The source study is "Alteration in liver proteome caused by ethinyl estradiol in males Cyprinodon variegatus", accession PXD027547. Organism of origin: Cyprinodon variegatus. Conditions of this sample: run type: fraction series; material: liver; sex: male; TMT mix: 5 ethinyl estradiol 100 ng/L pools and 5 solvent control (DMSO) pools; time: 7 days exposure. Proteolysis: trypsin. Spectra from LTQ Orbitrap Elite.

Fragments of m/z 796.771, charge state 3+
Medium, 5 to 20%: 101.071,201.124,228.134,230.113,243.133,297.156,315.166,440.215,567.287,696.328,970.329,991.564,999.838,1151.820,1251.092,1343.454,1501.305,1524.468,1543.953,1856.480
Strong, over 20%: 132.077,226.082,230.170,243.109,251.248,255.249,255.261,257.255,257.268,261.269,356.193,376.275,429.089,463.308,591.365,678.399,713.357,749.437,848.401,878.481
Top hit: NQLTQQVASINSLLEASQSK[TMT6plex] - almost certain, 99%
Elemental formula: C98[13C]4H175N28[15N]O36; Calculated monoisotopic mass: 2387.2859 Da; Bonds covered: 10 of 19; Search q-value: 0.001; Precursor neutral mass: 2387.291 Da; Residues the ladder does not order: N1-Q2, T4-Q6, V7-L13
Annotation: y1 = 376.28, y2 = 463.31, y3 = 591.37, y4 = 678.40, y5 = 749.44, y6 = 878.48, y7 = 991.56, b2 = 243.11, b3 = 356.19, b6 = 713.36, b2-17 = 226.08, b4-17 = 440.22, b5-18 = 567.29, b6-17 = 696.33, int SI = 201.12, int QV = 228.13, int TQ = 230.11, int LE = 243.13, int SIN-18 = 297.16, int SIN = 315.17, imm(Q) = 101.07, tag ion = 230.17